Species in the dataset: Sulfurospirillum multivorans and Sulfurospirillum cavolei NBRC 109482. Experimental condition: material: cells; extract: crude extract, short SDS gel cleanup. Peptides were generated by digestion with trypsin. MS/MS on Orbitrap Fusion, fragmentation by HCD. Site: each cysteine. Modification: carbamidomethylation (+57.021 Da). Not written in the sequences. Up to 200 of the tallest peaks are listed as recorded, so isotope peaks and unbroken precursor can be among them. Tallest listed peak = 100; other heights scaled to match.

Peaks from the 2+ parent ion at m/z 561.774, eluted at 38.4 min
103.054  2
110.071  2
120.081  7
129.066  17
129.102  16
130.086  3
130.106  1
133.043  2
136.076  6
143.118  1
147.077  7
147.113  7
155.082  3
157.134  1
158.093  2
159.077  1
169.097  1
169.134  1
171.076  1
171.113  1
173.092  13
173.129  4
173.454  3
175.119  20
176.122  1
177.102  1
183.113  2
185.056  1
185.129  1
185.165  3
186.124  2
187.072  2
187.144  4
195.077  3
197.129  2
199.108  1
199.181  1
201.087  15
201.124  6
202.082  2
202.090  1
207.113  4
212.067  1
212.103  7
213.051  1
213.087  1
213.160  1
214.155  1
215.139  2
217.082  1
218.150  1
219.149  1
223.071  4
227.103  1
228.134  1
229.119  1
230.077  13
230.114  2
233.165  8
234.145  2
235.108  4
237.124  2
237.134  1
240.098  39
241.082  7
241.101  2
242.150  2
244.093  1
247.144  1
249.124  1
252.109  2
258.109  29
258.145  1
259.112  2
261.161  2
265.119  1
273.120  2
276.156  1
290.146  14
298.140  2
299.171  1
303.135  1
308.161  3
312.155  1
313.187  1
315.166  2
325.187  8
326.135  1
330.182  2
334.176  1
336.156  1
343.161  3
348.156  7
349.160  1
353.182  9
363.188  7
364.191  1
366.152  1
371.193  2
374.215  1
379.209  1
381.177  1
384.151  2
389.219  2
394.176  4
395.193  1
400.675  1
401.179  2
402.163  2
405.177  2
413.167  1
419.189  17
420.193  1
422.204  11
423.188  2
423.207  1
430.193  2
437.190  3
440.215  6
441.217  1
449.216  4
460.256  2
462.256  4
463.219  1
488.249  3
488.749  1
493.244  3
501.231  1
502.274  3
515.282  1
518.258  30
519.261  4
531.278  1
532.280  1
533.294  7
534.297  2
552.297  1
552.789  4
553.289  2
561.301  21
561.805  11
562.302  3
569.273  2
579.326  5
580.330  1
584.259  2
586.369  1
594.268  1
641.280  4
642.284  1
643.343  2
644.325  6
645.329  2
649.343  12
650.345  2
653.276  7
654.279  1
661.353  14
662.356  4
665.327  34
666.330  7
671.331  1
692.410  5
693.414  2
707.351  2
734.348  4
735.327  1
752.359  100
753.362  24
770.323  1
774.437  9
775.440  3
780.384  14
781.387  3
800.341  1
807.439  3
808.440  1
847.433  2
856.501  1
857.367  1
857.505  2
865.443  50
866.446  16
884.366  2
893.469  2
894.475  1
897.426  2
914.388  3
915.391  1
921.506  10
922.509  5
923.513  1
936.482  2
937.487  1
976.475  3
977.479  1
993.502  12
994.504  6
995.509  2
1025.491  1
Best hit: EQISFVEDR
Certainty: 0.99
PTMs: none
Elemental formula: C48H75N13O18
Calculated mass: 1121.5353 Da
Backbone bonds with an ion: 8 of 8
Measured neutral mass: 1121.533 Da
Peak annotations: 120.081 [immonium F]; 158.093 [y_1-NH3]; 173.129 [internal IS-CO]; 175.119 [y_1]; 176.122 [y_1+i]; 183.113 [internal IS-H2O]; 201.124 [internal IS]; 207.113 [internal SF-CO]; 214.155 [internal QI-CO]; 219.149 [internal FV-CO]; 229.119 [internal VE]; 230.114 [a_2]; 235.108 [internal SF]; 240.098 [b_2-H2O]; 241.082 [b_2-NH3]; 241.101 [b_2-H2O+i]; 242.150 [internal QI]; 247.144 [internal FV]; 258.109 [b_2]; 259.112 [b_2+i]; 273.120 [y_2-NH3]; 290.146 [y_2]; 334.176 [internal SFV]; 353.182 [b_3-H2O]; 371.193 [b_3]; 401.179 [y_3-H2O]; 402.163 [y_3-NH3]; 419.189 [y_3]; 420.193 [y_3+i]; 440.215 [b_4-H2O]; 441.217 [b_4-H2O+i]; 463.219 [internal SFVE]; 488.249 [y_8-H2O²⁺]; 488.749 [y_8-H2O²⁺+i]; 501.231 [y_4-NH3]; 518.258 [y_4]; 519.261 [y_4+i]; 665.327 [y_5]; 666.330 [y_5+i]; 734.348 [y_6-H2O]; 735.327 [y_6-NH3]; 752.359 [y_6]; 753.362 [y_6+i]; 847.433 [y_7-H2O]; 865.443 [y_7]; 866.446 [y_7+i]; 976.475 [y_8-NH3]; 977.479 [y_8-NH3+i]; 993.502 [y_8]; 994.504 [y_8+i]; 995.509 [y_8+2i]
Further peaks fit a co-eluting peptide: AEFIQAVSEK (2+, m/z 561.30): 147.113 [y_1]; 201.087 [b_2]; 276.156 [y_2]; 348.156 [b_3]; 363.188 [y_3]; 462.256 [y_4]; 533.294 [y_5]; 661.353 [y_6]; 774.437 [y_7]; 921.506 [y_8]